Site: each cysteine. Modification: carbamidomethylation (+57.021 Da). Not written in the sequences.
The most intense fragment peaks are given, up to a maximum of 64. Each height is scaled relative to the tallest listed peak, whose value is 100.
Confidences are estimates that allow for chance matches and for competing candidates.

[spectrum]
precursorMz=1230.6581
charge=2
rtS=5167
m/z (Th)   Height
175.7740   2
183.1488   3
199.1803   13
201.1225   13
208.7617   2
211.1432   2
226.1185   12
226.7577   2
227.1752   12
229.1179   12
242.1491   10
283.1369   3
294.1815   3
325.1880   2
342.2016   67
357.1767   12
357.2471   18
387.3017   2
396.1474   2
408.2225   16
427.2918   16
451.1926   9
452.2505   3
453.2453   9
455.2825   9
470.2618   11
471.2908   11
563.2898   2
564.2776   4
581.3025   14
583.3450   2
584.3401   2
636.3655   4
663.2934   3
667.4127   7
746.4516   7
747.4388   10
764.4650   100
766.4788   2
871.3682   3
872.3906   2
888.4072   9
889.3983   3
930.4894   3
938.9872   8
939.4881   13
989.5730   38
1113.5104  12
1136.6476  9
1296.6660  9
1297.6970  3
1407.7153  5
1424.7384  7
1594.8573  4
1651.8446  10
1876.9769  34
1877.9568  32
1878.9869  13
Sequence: ILDIQPQGGLQCFPQPPVNPLK at M+1
Estimated confidence: fairly confident
Other candidates: none in contention
Chemical formula: C112H179N29O31S | Calculated mass: 2458.3043 Da | Share of listed intensity explained: 81% | Organism: Homo sapiens | Measured neutral mass: 2459.302 Da (M+1 peak)
Fragment matches: 764.4650 y7, 342.2016 b3, 989.5730 y9, 1876.9769 y17, 357.2471 y3, 427.2918 a4, 408.2225 PPVN internal, 581.3025 PQGGLQ internal, 201.1225 LD-CO internal, 199.1803 a2, 939.4881 y17++ 13C, 357.1767 DIQ internal, 226.1185 QP internal, 227.1752 b2, 229.1179 LD internal, 470.2618 LDIQ internal, 471.2908 y4, 747.4388 y7-NH3, 1651.8446 y15, 242.1491 IQ internal, 1136.6476 y10, 455.2825 b4, 453.2453 PQGGL internal, 1296.6660 y11, 938.9872 y17++, 1424.7384 y12, 667.4127 y6, 1407.7153 y12-NH3, 1594.8573 y14, 294.1815 PPV internal, 183.1488 PL-CO internal, 283.1369 PQG internal, 930.4894 y17-NH3++, 583.3450 b5, 325.1880 NPL internal, 211.1432 PL internal

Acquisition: Sample species: Homo sapiens. Sample conditions: clinical group: rheumatoid arthritis; material: CD14+ monocytes; treatment: tocilizumab; time: 4 months; method: LC-MS/MS Q Exactive. Fragmented using HCD.